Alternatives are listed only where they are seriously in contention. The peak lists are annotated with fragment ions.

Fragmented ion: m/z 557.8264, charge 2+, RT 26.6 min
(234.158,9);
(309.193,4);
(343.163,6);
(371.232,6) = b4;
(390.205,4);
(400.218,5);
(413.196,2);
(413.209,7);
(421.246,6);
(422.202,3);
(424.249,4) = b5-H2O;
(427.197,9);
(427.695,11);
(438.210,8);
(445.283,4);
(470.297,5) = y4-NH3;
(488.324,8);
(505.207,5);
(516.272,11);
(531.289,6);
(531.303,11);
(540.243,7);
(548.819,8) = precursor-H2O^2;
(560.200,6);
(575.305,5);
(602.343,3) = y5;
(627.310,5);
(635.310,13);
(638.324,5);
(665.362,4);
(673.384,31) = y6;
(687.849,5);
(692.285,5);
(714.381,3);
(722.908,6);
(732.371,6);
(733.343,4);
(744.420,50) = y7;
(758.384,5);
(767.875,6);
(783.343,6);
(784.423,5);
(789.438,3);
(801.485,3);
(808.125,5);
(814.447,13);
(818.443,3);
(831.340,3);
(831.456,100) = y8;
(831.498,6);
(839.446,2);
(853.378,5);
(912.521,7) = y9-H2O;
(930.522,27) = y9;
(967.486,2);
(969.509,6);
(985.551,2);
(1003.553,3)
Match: LAVSAADLNLK
Confidence in the match: 99%
Elemental formula: C49H87N13O16 | Calculated monoisotopic mass: 1113.6394 Da | Backbone bonds with an ion: 5 of 10 | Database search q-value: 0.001 | Precursor neutral mass: 1113.638 Da

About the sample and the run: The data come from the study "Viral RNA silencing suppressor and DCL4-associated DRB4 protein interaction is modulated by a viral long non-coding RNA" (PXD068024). Sample organism: Nicotiana benthamiana. Experimental condition: material: leaf; treatment: TurboID-EYFP-p14 (bait); extract: streptavidin enrichment of biotinylated proteins; dose: 200 µM biotin; time: 40 h post-infiltration plus 6 h biotin; method: timsTOF Pro 2, DDA. The protein sample was treated with trypsin for digestion.